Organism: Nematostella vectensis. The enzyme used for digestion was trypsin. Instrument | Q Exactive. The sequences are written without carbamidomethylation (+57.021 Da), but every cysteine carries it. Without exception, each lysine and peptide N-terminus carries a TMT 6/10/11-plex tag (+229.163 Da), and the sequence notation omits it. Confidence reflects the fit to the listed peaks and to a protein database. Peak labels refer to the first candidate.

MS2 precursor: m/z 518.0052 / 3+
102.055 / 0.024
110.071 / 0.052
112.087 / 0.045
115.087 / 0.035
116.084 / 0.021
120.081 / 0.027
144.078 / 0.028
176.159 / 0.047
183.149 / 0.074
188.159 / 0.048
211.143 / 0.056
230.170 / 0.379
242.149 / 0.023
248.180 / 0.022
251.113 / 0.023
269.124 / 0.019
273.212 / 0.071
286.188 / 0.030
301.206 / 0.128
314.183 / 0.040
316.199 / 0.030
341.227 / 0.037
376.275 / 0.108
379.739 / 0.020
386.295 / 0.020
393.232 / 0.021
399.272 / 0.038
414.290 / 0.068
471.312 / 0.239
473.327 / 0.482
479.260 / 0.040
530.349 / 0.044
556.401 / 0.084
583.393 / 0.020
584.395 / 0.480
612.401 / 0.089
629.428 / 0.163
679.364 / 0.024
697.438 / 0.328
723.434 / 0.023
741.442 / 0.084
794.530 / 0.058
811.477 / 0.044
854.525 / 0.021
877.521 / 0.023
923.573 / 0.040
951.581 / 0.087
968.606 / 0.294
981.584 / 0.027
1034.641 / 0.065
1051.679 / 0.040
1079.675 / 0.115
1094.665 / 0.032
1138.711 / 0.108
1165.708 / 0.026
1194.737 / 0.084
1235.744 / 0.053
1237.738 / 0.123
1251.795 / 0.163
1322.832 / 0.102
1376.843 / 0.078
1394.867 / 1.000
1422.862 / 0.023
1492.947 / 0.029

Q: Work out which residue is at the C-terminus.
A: Lysine, written K.

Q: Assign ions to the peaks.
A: y1 +K = 376.275, y2 +P = 473.327, y3 +R = 629.428, y4^2 +E = 379.739, y6 +PI = 968.606, y8 +GL = 1138.711, y9 +L = 1251.795, b1 +A = 301.206, b2 +L = 414.290, b3 +G = 471.312, b4 +L = 584.395, b6 +PI = 794.530, b7 +E = 923.573, b8 +R = 1079.675, y3-NH3 = 612.401, y4-NH3 = 741.442, y5-NH3 = 854.525, y6-NH3 = 951.581, a1 = 273.212, a2 = 386.295, a4 = 556.401, a8 = 1051.679, int(LP-CO) = 183.149, int(LP) = 211.143, imm. E = 102.055, imm. R-NH3 = 112.087, intact tag = 230.170

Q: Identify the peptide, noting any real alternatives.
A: ALGLPIERPK, probability 0.99

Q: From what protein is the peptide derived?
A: Citrate synthase (NEMVEDRAFT_v1g82156, A7RI62), residues 409 to 418.

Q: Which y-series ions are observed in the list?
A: y1, y2, y3, y4, y6, y8 and y9.

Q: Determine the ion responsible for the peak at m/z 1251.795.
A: The ion at m/z 1251.795 is y9, corresponding to the last 9 residues (LGLPIERPK), charge 1+.